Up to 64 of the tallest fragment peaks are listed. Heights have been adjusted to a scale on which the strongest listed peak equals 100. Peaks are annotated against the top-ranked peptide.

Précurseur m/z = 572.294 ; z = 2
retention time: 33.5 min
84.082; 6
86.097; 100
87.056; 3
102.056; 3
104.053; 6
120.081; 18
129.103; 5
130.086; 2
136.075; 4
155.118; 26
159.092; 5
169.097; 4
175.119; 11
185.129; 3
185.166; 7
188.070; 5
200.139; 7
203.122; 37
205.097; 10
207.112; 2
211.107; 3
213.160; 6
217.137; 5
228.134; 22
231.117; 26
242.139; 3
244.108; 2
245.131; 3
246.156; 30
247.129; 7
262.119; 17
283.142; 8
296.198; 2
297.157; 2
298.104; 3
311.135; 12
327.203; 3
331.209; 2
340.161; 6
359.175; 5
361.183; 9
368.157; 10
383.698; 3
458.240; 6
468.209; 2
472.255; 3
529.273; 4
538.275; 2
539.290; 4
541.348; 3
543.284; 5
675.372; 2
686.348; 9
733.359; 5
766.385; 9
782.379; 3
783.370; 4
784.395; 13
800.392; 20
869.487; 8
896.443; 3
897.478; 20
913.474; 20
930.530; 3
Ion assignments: 175.119 -> y1 +R; 246.156 -> y2 +A; 361.183 -> y3 +D; 686.348 -> y6 +LPD; 800.392 -> y7 +N; 913.474 -> y8 +L; 231.117 -> b2 +VM; 458.240 -> b4 +LN; 782.379 -> y7-H2O; 783.370 -> y7-NH3; 896.443 -> y8-NH3; 766.385 -> b7-NH3; 203.122 -> a2; 200.139 -> LN-CO internal; 217.137 -> ML-CO internal; 228.134 -> LN internal; 245.131 -> ML internal; 359.175 -> MLN internal; 86.097 -> imm(L/I); 87.056 -> imm(N); 104.053 -> imm(M)
ID: VMLNLPDDAR (prob. 0.99)
Molecular formula: C48H82N14O16S; Intensity explained: 56%; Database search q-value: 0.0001; Organism: Myxococcus xanthus; Precursor neutral mass: 1142.573 Da

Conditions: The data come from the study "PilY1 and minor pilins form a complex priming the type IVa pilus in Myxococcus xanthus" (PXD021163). This one is from Myxococcus xanthus DK 1622. Recorded for this sample: strain: DK1622 derivative. Digestion: trypsin. Mass spectrometer used: Q Exactive.